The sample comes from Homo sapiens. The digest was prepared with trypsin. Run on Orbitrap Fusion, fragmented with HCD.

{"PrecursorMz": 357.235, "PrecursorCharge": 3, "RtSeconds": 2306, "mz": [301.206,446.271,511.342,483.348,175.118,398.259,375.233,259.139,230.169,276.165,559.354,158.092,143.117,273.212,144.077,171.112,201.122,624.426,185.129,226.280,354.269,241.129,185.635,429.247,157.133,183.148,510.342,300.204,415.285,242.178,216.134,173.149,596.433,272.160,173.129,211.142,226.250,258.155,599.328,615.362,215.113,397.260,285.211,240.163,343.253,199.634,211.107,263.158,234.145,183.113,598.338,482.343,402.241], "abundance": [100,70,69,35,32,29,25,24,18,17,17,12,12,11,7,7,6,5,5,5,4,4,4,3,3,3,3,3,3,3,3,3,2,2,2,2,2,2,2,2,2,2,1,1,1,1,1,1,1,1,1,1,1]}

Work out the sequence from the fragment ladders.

The precursor m/z of 357.235 at charge 3+ translates to a neutral mass of 1068.683 Da.

The y series goes from the C-terminus, and its starting value is water plus a proton (19.018):
y1 175.118: +156.100 = R
y2 276.165: +101.047 = T
y3 375.233: +99.068 = V
y4 446.271: +71.038 = A
y5 559.354: +113.083 = L/I
Last y ion to whole peptide (MH+): 510.34 = an unresolved gap

b ladder, read from the N-terminal end, beginning with a proton (1.007):
b1 301.206: +300.199 = A with the terminal +229.16
b2 398.259: +97.053 = P
b3 511.342: +113.083 = L/I
b4 624.426: +113.084 = L/I

With a calculated mass of 1068.686 Da, [TMT6plex]-APIIAVTR is the matched peptide. The masses do not tell L from I, so that choice is not read from the ladders.

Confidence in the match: 99%
Annotated peaks:
143.117: AV-CO internal
157.133: IA-CO internal
158.092: y1-NH3
171.112: AV internal
173.129: VT-CO internal
175.118: y1
183.113: VT-H2O internal
183.148: PI-CO internal
185.129: IA internal
201.122: VT internal
211.142: PI internal
230.169: tag ion
258.155: y2-H2O
259.139: y2-NH3
272.160: AVT internal
273.212: a1
276.165: y2
301.206: b1
375.233: y3
398.259: b2
429.247: y4-NH3
446.271: y4
483.348: a3
511.342: b3
559.354: y5
596.433: a4
624.426: b4